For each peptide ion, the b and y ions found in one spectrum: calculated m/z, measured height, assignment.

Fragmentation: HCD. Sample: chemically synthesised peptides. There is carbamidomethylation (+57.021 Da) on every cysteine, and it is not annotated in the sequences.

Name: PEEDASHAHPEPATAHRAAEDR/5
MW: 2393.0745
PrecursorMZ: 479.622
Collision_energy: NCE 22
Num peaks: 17
175.119 3 y1+
227.103 16 b2+
398.871 76 y11+++
400.835 75 b11+++
433.186 8 b12+++
456.865 8 b13+++
463.234 4 y8++
471.172 5 b4+
474.236 93 y13+++
487.702 57 b9++
513.757 20 y9++
549.276 8 y10++
589.287 9 y16+++
597.802 100 y11++
600.749 47 b11++
684.794 5 b13++
837.337 4 b8+

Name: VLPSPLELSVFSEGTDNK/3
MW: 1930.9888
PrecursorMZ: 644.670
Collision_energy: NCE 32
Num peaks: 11
147.113 16 y1+
213.160 100 b2+
261.156 56 y2+
534.252 21 y5+
663.294 21 y6+
663.315 21 y12++
736.424 13 b7+
750.326 39 y7+
768.383 14 y14++
897.395 25 y8+
1083.495 16 y10+

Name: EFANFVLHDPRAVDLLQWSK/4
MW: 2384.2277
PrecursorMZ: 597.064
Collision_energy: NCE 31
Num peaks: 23
147.113 6 y1+
234.145 11 y2+
277.118 1 b2+
331.187 1 y5++
420.224 8 y3+
522.279 4 y13+++
548.283 8 y4+
559.974 2 y14+++
592.997 1 y15+++
613.325 2 b16+++
642.019 3 y16+++
656.872 100 y11++
661.367 3 y5+
680.034 4 y17+++
703.713 4 y18+++
714.386 1 y12++
774.451 4 y6+
782.915 7 y13++
839.457 14 y14++
888.991 4 y15++
889.478 5 y7+
962.526 2 y16++
1312.737 2 y11+

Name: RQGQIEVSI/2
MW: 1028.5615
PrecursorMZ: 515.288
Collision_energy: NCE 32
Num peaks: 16
132.102 20 y1+
219.134 54 y2+
235.627 3 b4++
285.167 2 b2+
292.169 2 b5++
318.202 3 y3+
342.188 1 b3+
356.690 6 b6++
406.225 1 b7++
447.245 1 y4+
449.741 3 b8++
470.247 20 b4+
583.331 26 b5+
712.374 100 b6+
811.442 41 b7+
898.474 16 b8+

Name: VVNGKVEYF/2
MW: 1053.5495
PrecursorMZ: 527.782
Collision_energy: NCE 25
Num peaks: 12
166.086 39 y1+
199.144 39 b2+
313.187 4 b3+
329.150 11 y2+
370.208 2 b4+
445.243 8 b8++
478.248 4 y8++
726.414 13 b7+
742.377 14 y6+
856.420 100 y7+
889.478 20 b8+
955.488 12 y8+

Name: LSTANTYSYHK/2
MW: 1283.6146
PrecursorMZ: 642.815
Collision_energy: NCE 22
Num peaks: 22
147.113 13 y1+
201.123 24 b2+
302.171 7 b3+
373.208 10 b4+
447.235 8 y3+
456.714 7 y7++
487.251 6 b5+
492.233 9 y8++
534.267 54 y4+
542.757 100 y9++
569.762 2 b10++
586.273 64 y10++
588.299 4 b6+
697.330 24 y5+
751.362 2 b7+
798.378 23 y6+
912.421 47 y7+
983.458 24 y8+
1001.457 1 b9+
1084.506 27 y9+
1138.516 9 b10+
1171.538 9 y10+

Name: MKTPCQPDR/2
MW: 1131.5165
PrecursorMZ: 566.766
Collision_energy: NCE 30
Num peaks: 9
175.119 16 y1+
260.143 36 b2+
361.190 28 b3+
386.674 12 y6++
387.199 3 y3+
437.198 14 y7++
501.245 7 y8++
772.341 100 y6+
873.388 54 y7+

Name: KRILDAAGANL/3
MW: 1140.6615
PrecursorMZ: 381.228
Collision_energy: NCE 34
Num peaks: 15
132.102 100 y1+
246.145 4 y2+
285.203 6 b2+
313.703 12 b5++
349.221 39 b6++
384.740 32 b7++
413.251 62 b8++
448.769 15 b9++
505.791 11 b10++
511.371 10 b4+
626.398 35 b5+
697.436 35 b6+
768.473 21 b7+
825.494 76 b8+
896.531 21 b9+

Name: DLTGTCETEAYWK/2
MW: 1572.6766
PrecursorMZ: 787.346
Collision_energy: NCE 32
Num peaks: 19
147.113 39 y1+
229.118 100 b2+
330.166 26 b3+
333.192 83 y2+
387.187 6 b4+
488.235 7 b5+
496.255 55 y3+
543.732 15 y8++
567.293 47 y4+
594.255 9 y9++
622.766 2 y10++
673.290 6 y11++
696.335 24 y5+
797.383 53 y6+
926.425 50 y7+
1086.456 69 y8+
1187.504 29 y9+
1244.525 71 y10+
1345.573 30 y11+

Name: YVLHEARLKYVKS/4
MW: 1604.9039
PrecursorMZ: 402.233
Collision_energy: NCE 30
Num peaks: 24
106.050 27 y1+
234.145 27 y2+
248.642 2 y4++
257.145 2 b4++
263.139 17 b2+
322.203 2 y8+++
333.213 7 y3+
376.223 36 b3+
410.903 100 y10+++
447.282 6 y7++
448.598 74 y11+++
481.621 43 y12+++
482.801 13 y8++
491.777 2 b8++
496.277 5 y4+
547.322 53 y9++
555.825 29 b9++
615.851 74 y10++
624.372 2 y5+
637.356 2 b10++
672.393 15 y11++
964.594 2 y8+
1093.636 3 y9+
1110.642 5 b9+

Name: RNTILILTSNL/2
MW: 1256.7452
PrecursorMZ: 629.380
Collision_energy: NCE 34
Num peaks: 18
132.102 4 y1+
246.145 19 y2+
271.151 1 b2+
299.687 6 b5++
333.177 8 y3+
356.229 12 b6++
372.199 3 b3+
412.771 7 b7++
434.225 4 y4+
463.295 11 b8++
485.283 12 b4+
547.309 2 y5+
598.367 53 b5+
711.451 100 b6+
824.535 60 b7+
925.583 17 b8+
1012.615 13 b9+
1126.658 7 b10+

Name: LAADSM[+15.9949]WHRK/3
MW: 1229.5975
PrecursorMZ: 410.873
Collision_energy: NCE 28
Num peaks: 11
147.113 15 y1+
185.128 18 b2+
303.214 9 y2+
430.713 26 y6++
440.273 7 y3+
488.227 12 y7++
523.745 100 y8++
559.264 99 y9++
626.352 9 y4+
860.420 3 y6+
975.447 3 y7+

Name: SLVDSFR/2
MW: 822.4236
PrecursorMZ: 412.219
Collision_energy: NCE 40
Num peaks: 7
175.119 51 y1+
201.123 31 b2+
322.187 8 y2+
409.219 100 y3+
524.246 54 y4+
623.315 61 y5+
736.399 1 y6+

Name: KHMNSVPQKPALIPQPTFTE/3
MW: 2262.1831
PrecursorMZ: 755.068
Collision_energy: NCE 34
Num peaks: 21
148.060 45 y1+
199.104 23 b3++
249.108 81 y2+
266.161 27 b2+
349.176 3 b6++
396.177 13 y3+
397.202 12 b3+
511.245 5 b4+
574.306 5 b10++
594.277 47 y5+
598.277 9 b5+
609.824 5 b11++
666.366 17 b12++
697.345 100 b6+
722.908 43 b13++
771.435 5 b14++
819.388 12 y7+
835.464 20 b15++
922.456 21 b8+
1050.551 10 b9+
1444.809 9 b13+